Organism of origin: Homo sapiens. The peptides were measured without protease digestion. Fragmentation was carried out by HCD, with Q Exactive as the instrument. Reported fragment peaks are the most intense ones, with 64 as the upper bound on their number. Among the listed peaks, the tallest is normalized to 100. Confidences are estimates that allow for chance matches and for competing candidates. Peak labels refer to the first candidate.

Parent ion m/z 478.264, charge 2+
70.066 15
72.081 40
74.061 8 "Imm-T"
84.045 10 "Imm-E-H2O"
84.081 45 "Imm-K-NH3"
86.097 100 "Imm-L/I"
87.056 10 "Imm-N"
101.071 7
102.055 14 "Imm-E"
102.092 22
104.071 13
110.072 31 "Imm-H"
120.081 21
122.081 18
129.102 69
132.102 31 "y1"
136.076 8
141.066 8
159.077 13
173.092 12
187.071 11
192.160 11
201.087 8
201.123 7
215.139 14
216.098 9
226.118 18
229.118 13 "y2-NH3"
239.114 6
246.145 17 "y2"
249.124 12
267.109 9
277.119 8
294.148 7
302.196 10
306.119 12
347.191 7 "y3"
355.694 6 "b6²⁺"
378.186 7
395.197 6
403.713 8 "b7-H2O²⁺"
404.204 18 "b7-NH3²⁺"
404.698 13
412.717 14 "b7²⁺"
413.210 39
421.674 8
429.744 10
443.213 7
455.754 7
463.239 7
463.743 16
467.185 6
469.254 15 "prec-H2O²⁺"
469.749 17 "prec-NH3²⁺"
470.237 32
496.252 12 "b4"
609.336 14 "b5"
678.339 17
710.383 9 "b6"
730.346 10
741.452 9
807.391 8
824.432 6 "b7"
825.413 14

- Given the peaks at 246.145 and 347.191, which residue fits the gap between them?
  The gap amounts to 101.046; the matching residue is threonine (T) at residue mass 101.048.

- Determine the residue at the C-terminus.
  L/I, leucine or isoleucine.

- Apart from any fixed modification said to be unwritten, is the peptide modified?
  No modification to report.

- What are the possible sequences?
  KETHLTNL
Match probability: 0.99

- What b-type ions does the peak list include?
  b4, b5, b6 and b7.